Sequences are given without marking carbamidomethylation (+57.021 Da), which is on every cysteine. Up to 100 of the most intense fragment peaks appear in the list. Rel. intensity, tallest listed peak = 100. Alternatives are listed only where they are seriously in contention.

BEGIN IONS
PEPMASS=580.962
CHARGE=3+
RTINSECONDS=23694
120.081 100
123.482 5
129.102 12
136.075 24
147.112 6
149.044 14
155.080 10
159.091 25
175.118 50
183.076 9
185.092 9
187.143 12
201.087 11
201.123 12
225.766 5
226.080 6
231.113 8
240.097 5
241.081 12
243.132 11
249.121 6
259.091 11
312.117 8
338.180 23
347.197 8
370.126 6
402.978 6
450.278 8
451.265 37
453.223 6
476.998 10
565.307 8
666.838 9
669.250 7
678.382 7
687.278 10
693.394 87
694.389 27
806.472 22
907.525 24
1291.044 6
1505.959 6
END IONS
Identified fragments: [(120.081, "imm F"), (136.075, "imm Y"), (175.118, "y1"), (183.076, "b2-H2O"), (201.087, "b2"), (231.113, "internal-FT-H2O"), (241.081, "internal-EE-H2O"), (243.132, "internal-LE"), (249.121, "internal-FT"), (259.091, "internal-EE"), (312.117, "b3-H2O"), (338.180, "y2"), (347.197, "y5^2"), (451.265, "y3"), (687.278, "b6"), (693.394, "y5"), (806.472, "y6"), (907.525, "y7")]
Call: EAEEEVFTILELYR, confident
Mods: none | Calculated mass: 1739.8618 Da | Bonds covered: 8 of 13 | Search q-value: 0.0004 | Protein match: Glutamyl-tRNA synthetase (TRIADDRAFT_54976, B3RQG2) | Protein positions: 1008-1021 | Neutral mass: 1739.864 Da | Order not shown by the fragments: E1-A2, E3-V6, L10-E11

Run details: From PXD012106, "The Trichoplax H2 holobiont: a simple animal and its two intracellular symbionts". The sample was prepared from Trichoplax sp. H2. Sample conditions: material: whole animals. Protease used: trypsin. Data were collected with HCD fragmentation on Q Exactive.